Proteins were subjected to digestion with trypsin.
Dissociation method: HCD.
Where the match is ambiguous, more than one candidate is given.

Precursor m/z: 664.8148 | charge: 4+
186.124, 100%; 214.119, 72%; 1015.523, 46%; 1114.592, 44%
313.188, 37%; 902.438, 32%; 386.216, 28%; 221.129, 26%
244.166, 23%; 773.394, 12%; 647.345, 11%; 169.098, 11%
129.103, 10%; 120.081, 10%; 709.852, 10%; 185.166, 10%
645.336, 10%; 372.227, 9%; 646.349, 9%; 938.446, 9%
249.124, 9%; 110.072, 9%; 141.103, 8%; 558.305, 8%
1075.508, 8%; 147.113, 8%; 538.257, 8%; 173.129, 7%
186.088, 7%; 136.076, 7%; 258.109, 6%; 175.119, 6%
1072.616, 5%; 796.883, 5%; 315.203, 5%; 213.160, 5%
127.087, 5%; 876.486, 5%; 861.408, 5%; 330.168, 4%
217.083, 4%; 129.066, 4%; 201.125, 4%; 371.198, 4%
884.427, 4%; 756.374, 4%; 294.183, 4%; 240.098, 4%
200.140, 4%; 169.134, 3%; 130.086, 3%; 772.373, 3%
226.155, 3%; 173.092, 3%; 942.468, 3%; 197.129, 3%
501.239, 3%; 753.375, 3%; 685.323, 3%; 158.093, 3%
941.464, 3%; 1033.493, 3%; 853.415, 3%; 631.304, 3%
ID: TFTDLATGQESSPFVHGSGHVDPNR - 0.90
PTMs: none
Chemical formula: C114H170N34O40
Monoisotopic mass: 2655.2314 Da
Peaks accounted for: 110.072 [imm. H] | 120.081 [imm. F] | 158.093 [y1-NH3] | 175.119 [y1] | 221.129 [a2] | 249.124 [b2] | 386.216 [y3] | 501.239 [y4] | 538.257 [y10²⁺] | 631.304 [b6-H2O] | 709.852 [y13²⁺] | 753.375 [y14²⁺] | 796.883 [y15²⁺] | 861.408 [y16²⁺] | 938.446 [y9] | 1075.508 [y10]